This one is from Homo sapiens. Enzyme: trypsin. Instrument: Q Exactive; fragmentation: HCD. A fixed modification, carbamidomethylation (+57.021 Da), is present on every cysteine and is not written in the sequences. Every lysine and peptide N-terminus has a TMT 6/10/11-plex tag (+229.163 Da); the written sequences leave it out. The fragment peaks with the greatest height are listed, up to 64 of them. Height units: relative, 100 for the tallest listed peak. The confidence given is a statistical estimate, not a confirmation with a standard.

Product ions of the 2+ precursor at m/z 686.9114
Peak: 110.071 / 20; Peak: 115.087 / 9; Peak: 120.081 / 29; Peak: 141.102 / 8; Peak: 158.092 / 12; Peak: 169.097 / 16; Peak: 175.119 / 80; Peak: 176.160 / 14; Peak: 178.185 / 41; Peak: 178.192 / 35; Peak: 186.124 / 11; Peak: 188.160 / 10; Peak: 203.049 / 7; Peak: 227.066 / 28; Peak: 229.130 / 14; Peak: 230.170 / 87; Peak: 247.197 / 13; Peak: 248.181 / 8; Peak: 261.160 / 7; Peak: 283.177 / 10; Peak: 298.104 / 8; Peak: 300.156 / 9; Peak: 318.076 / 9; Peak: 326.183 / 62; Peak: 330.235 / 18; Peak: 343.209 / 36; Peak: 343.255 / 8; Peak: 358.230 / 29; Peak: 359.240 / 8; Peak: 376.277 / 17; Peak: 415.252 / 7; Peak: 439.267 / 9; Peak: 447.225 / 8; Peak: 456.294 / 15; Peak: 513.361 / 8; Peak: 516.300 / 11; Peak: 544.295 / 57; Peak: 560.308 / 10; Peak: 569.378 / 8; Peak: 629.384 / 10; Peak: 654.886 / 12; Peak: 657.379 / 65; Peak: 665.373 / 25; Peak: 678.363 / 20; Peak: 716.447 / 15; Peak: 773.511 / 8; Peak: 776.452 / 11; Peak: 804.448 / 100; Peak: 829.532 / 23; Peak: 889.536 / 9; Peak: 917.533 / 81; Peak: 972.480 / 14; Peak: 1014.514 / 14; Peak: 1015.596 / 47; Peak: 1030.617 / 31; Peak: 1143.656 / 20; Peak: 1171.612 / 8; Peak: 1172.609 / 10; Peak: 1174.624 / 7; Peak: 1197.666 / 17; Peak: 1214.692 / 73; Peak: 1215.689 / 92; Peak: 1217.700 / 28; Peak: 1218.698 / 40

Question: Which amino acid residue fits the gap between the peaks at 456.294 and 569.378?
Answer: The gap amounts to 113.084; the matching residue is leucine or isoleucine (L/I) at residue mass 113.084.

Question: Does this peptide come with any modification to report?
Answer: None.

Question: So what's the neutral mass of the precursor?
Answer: It comes to 1371.808 Da, via (m/z − 1.00728) × 2.

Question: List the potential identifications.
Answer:
#1 QGEIFLLPAR (confidence 0.99)

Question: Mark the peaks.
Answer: 120.081 = immonium F, 141.102 = int(PA-CO), 158.092 = y1-NH3, 169.097 = int(PA), 175.119 = y1, 229.130 = y2-NH3, 230.170 = tag ion, 261.160 = int(IF), 300.156 = int(GEI), 326.183 = y3-NH3, 330.235 = a1, 343.209 = y3, 358.230 = b1, 415.252 = b2, 439.267 = y4-NH3, 447.225 = int(GEIF), 456.294 = y4, 516.300 = a3, 544.295 = b3, 569.378 = y5, 629.384 = a4, 657.379 = b4, 716.447 = y6, 776.452 = a5, 804.448 = b5, 829.532 = y7, 889.536 = a6, 917.533 = b6, 1015.596 = y9, 1030.617 = b7

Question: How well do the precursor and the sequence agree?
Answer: Calculated m/z 686.9111 implies an error of +0.4 ppm.